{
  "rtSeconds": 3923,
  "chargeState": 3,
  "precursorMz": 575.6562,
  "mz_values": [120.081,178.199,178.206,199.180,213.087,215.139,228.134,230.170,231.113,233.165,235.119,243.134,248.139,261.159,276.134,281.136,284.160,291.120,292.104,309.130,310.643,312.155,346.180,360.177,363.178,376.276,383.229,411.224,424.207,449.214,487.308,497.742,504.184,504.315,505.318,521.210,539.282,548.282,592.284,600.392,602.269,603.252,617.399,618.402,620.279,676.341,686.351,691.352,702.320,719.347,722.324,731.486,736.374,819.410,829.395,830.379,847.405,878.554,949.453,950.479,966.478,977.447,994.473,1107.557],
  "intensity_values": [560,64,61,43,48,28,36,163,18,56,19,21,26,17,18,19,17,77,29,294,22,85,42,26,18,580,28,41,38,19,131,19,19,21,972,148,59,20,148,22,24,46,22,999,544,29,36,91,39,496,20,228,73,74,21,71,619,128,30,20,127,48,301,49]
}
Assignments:
m/z 120.081: imm(F)
m/z 213.087: internal PD
m/z 215.139: internal LE-CO
m/z 228.134: internal VQ
m/z 230.170: tag ion
m/z 233.165: internal FL-CO
m/z 235.119: internal HP
m/z 243.134: internal LE
m/z 248.139: internal QF-CO
m/z 261.159: internal FL
m/z 276.134: internal QF
m/z 281.136: a3
m/z 291.120: b3-H2O
m/z 292.104: b3-NH3
m/z 309.130: b3
m/z 310.643: b6^2+
m/z 312.155: internal PDV
m/z 360.177: b7^2+
m/z 376.276: y1
m/z 411.224: internal PDVV
m/z 424.207: b8^2+
m/z 449.214: internal HPDV
m/z 487.308: y2-H2O
m/z 497.742: b9^2+
m/z 504.184: b5-NH3
m/z 505.318: y2
m/z 521.210: b5
m/z 539.282: internal PDVVQ
m/z 592.284: a6
m/z 600.392: y3-H2O
m/z 602.269: b6-H2O
m/z 603.252: b6-NH3
m/z 618.402: y3
m/z 620.279: b6
m/z 686.351: internal PDVVQF
m/z 691.352: a7
m/z 702.320: b7-NH3
m/z 719.347: b7
m/z 731.486: y4
m/z 819.410: a8
m/z 829.395: b8-H2O
m/z 830.379: b8-NH3
m/z 847.405: b8
m/z 878.554: y5
m/z 966.478: a9
m/z 977.447: b9-NH3
m/z 994.473: b9
m/z 1107.557: b10
Peptide: NGHPDVVQFLLEK(tmt), firm
Modifications: a TMT 6/10/11-plex tag on K13
Formula: C76[13C]4H126N19[15N]O22
Precursor mass error: +0.4 ppm
Explained intensity: 94%
Cleavages seen: 9 of 12
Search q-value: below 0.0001
Source protein: NAD-capped RNA hydrolase NUDT12 (Nudt12, Q9DCN1)
Organism: Mus musculus

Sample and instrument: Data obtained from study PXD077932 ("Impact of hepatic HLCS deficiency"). The sample derives from Mus musculus. Conditions of this sample: run type: fraction series; material: liver; genotype: Hlcs floxed; time: 24 h fasted; tmt mix: eGFP-injected control and iCre-injected Hlcs liver knockout; fraction: 3. The enzyme used for digestion was trypsin. Precursors were fragmented using HCD; instrument: Orbitrap Fusion Lumos.